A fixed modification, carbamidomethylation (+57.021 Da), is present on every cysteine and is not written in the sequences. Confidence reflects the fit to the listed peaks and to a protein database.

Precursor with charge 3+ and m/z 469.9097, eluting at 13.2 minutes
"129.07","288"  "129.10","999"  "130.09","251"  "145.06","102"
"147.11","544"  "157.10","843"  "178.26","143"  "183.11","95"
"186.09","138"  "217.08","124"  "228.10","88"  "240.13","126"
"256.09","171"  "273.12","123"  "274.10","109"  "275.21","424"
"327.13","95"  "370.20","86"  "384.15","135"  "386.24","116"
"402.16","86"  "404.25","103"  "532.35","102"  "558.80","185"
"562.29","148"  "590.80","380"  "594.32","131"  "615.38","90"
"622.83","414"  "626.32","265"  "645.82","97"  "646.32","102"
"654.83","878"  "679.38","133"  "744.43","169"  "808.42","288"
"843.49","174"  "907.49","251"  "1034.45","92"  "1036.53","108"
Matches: {"VGAGSEVEM[Oxidation]KEKK": 0.99}
Modified residues: oxidation on M9
Theoretical neutral mass: 1406.7075 Da
Mass error: -0.2 ppm
Matched intensity: 90%
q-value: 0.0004
Observed mass: 1406.707 Da
Stretches of unproven order: none
Labelled peaks:
  147.11 y1
  275.21 y2
  404.25 y3
  532.35 y4
  679.38 y5
  808.42 y6
  907.49 y7
  1036.53 y8
  562.29 y9^2
  590.80 y10^2
  626.32 y11^2
  654.83 y12^2
  157.10 b2
  130.09 y1-NH3
  386.24 y3-H2O
  615.38 y5-CH4SO
  744.43 y6-CH4SO
  843.49 y7-CH4SO
  558.80 y10-CH4SO^2
  594.32 y11-CH4SO^2
  622.83 y12-CH4SO^2
  645.82 y12-H2O^2
  129.10 a2
  129.07 internal GA
  145.06 internal GS
  186.09 internal GAG
  217.08 internal SE
  256.09 internal GSE-H2O
  273.12 internal GAGS
  274.10 internal GSE
  646.32 y12-H2O^2 isotope

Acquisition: The protease here was trypsin. Measured on Orbitrap Fusion Lumos (HCD).